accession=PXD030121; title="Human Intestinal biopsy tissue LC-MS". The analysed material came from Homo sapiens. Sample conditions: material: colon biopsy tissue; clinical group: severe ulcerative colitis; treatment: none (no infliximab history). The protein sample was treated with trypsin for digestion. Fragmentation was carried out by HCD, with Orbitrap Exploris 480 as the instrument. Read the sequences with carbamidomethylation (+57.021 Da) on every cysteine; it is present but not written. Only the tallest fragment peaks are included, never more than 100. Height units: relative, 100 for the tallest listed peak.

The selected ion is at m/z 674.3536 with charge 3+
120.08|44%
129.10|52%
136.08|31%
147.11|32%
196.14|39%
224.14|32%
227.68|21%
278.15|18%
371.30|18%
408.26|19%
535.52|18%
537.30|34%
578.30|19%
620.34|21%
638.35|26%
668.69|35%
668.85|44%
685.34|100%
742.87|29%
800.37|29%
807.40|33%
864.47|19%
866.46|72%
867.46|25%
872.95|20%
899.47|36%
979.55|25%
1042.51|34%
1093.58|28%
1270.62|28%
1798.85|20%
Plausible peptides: no reliable match